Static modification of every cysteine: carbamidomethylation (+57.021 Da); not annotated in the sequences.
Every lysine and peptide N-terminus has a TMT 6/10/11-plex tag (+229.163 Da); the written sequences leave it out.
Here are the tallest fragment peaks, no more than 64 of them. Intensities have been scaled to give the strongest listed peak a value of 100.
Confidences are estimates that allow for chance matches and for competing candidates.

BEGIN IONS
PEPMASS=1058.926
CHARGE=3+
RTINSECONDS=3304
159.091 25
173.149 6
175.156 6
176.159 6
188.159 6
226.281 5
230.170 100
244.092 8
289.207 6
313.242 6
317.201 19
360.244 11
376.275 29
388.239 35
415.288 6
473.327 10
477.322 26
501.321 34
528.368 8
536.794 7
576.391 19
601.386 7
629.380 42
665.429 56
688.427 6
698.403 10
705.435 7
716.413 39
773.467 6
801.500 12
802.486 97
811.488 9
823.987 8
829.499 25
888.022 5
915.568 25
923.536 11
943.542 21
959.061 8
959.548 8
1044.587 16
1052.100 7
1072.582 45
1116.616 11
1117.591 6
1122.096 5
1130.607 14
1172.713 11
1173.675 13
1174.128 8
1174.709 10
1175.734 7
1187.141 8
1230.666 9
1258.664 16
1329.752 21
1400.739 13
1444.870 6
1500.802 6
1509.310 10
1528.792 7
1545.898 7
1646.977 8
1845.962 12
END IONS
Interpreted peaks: 159.091: immonium W; 230.170: cleaved tag; 244.092: int NE; 289.207: a1; 317.201: b1; 360.244: a2; 376.275: y1; 388.239: b2; 415.288: int GK; 473.327: a3; 477.322: y2; 501.321: b3; 528.368: int GKL; 576.391: y3; 601.386: a4; 629.380: b4; 665.429: y8++; 698.403: b5-H2O; 705.435: y4; 716.413: b5; 773.467: y10++; 801.500: a6; 802.486: y5; 811.488: b6-H2O; 823.987: y11++; 829.499: b6; 888.022: y12++; 915.568: y6; 923.536: y13++; 943.542: b7; 959.061: y14++; 1044.587: a8; 1052.100: y15++; 1072.582: b8; 1116.616: y16++; 1122.096: b17-NH3++; 1130.607: b17++; 1187.141: b18++; 1230.666: a9; 1258.664: b9; 1400.739: b11; 1444.870: y9; 1500.802: a12; 1528.792: b12; 1646.977: y11
Suggested sequence: SALQSINEWAAQTTDGKLPEVTK (prob. 99%)
Modified residues: only the fixed ones
Formula: C132[13C]12H235N32[15N]3O44
Cleavages seen: 21 of 22
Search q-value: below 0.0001
Organism: Homo sapiens
Residues the ladder does not order: G16-K17

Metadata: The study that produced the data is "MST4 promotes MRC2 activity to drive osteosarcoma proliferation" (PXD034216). The analysed material came from Homo sapiens. The study examines how the kinase MST4 drives osteosarcoma cell proliferation. SaOS-2 osteosarcoma cells overexpressing MST4 were compared with empty-vector control cells (three dish replicates each) by TMT-labelled quantitative proteomics, with follow-up PRM validation and siRNA knockdown of candidate proteins. Sample conditions: strain: SaOS-2; material: osteosarcoma cells; tmt mix: MST4 overexpression and empty vector control, three replicates each. The digest was prepared with trypsin. Fragmentation was carried out by HCD, with Orbitrap Fusion as the instrument.